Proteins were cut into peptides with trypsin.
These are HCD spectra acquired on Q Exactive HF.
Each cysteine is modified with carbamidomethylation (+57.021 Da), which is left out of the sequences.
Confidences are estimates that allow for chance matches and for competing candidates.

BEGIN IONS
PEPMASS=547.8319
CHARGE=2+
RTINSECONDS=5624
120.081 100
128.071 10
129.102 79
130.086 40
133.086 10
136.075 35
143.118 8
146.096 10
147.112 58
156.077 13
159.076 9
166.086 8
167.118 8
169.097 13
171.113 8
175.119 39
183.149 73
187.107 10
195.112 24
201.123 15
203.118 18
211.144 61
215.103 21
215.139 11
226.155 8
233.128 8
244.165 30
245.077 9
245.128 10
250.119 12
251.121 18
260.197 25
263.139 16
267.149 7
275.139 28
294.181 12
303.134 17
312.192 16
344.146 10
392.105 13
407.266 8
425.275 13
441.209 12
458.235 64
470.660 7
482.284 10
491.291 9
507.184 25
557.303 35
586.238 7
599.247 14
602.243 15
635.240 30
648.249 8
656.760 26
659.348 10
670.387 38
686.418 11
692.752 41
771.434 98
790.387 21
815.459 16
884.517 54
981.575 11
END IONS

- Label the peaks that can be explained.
  y1 at 175.12, y4 at 458.24, y5 at 557.30, y6 at 670.39, y7 at 771.43, y8 at 884.52, y9 at 981.58, y9^2 at 491.29, b2 at 211.14, b4 at 425.28, y4-NH3 at 441.21, y9-H2O^2 at 482.28, b4-H2O at 407.27, a2 at 183.15, internal-PLT-H2O at 294.18, internal-PLT at 312.19

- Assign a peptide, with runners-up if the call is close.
  LPLTLVPGER
ID confidence: almost certain
Close rivals: none

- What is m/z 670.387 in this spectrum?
  The ion observed at m/z 670.387 is y6. It represents the last 6 residues (LVPGER), charge 1+.